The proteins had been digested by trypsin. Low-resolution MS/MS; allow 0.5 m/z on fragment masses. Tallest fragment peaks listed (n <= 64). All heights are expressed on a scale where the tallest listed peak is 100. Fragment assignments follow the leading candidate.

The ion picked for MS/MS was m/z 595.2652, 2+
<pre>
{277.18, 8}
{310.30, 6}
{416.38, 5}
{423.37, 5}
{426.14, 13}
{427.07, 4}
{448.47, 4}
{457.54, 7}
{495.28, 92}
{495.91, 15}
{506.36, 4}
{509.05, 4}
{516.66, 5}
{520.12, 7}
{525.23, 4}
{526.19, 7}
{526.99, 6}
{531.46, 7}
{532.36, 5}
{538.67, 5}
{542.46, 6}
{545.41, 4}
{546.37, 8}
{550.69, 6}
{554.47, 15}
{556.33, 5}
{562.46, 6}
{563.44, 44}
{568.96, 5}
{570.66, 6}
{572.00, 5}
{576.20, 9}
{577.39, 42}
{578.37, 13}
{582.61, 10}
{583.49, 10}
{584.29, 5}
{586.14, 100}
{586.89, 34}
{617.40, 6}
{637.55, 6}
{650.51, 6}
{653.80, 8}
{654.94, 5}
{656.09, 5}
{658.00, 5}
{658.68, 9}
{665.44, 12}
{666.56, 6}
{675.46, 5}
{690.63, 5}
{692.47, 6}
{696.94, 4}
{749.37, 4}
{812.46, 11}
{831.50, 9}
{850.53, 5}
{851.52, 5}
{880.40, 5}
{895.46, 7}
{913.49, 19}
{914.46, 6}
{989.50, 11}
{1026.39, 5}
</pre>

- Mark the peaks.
  m/z 277.18: b(2)
m/z 310.30: y(2)
m/z 423.37: y(3)
m/z 525.23: b(4)
m/z 577.39: y(5)-NH3
m/z 578.37: y(5)-NH3 13C
m/z 586.14: precursor-H2O^2+
m/z 665.44: y(6)
m/z 666.56: y(6) 13C
m/z 749.37: b(7)-H2O
m/z 812.46: y(7)
m/z 880.40: b(8)
m/z 895.46: y(8)-H2O
m/z 913.49: y(8)
m/z 914.46: y(8) 13C
m/z 1026.39: b(9)-NH3

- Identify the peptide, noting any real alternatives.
  M[Oxidation]ETM[Oxidation]AGNLYK 98%

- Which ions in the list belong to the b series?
  b2, b4 and b8.